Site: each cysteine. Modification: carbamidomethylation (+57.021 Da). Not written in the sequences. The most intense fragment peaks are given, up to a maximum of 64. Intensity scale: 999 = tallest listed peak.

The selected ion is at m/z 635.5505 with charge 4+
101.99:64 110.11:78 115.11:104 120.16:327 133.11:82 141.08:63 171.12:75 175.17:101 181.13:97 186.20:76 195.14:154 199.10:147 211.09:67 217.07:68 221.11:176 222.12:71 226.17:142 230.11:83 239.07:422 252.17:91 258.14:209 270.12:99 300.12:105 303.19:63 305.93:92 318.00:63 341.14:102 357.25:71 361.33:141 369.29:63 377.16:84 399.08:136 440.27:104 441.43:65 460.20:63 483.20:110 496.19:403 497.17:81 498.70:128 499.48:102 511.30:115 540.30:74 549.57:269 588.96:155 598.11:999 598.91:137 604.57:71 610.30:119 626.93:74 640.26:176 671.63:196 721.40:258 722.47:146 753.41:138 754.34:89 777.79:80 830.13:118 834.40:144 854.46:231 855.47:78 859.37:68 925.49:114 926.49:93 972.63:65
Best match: THPCPQCSETFPTAATLEAHKR [99%]
PTMs: only the fixed ones
Mass error: -0.6 ppm
Observed mass: 2538.173 Da
Fragment annotation: 110.11 imm H; 175.17 y1; 211.09 a2; 221.11 b2-H2O; 239.07 b2; 303.19 y2; 361.33 b6++; 377.16 y6++; 399.08 y11+++; 440.27 y3; 496.19 b4; 497.17 b4 isotope; 511.30 y4; 549.57 y10++ or b9++; 588.96 y11-H2O++; 598.11 y11++; 640.26 y5; 671.63 y12++; 753.41 y6; 830.13 y15++; 834.40 b15-H2O++; 854.46 y7; 855.47 y7 isotope; 925.49 y8

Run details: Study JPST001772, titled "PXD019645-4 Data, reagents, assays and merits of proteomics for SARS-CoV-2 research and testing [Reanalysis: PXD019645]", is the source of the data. Protease: trypsin. Tandem mass spectra were obtained on Orbitrap Fusion Lumos. Fragment m/z values are accurate only to about 0.5.